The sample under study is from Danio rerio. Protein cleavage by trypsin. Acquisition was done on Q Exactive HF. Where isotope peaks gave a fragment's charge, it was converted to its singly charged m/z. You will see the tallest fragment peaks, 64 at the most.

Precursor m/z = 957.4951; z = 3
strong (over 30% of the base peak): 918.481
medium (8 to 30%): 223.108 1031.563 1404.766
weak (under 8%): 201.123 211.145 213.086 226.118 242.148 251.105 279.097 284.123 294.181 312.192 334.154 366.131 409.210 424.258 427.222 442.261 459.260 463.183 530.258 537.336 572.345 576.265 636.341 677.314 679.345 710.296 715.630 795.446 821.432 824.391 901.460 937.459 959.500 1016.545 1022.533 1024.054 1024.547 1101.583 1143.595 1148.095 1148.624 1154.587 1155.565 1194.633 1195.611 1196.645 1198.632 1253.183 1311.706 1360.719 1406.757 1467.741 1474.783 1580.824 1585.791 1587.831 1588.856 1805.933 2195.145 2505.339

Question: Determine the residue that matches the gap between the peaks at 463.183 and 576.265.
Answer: It works out to 113.082, which fits leucine or isoleucine (L/I) (residue mass 113.084).

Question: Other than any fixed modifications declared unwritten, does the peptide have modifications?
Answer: The answer is yes: carbamidomethylation on K12.

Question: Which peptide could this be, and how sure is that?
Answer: SYDPLTFIQTDK(+57.02)PIYIPGQTVNFR
Reliability: 90%

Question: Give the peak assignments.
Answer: 201.12 [internal-TV], 211.15 [internal-PL], 213.09 [internal-DP], 223.11 [a2], 242.15 [internal-IQ], 251.11 [b2], 279.10 [internal-YD], 294.18 [internal-PLT-H2O], 312.19 [internal-PLT], 366.13 [b3], 427.22 [internal-DPLT], 459.26 [internal-PLTF], 463.18 [b4], 530.26 [internal-QTDK(+57.02)], 572.35 [internal-PLTFI], 576.27 [b5], 636.34 [y5], 677.31 [b6], 795.45 [y13++], 821.43 [y7], 824.39 [b7], 901.46 [y8-NH3], 918.48 [y8], 937.46 [b8], 1016.55 [b17-H2O++], 1024.05 [y17++], 1024.55 [y17++ isotope], 1031.56 [y9], 1148.10 [y19++], 1194.63 [y10], 1253.18 [y21++], 1404.77 [y12], 1805.93 [y15], 2505.34 [y21]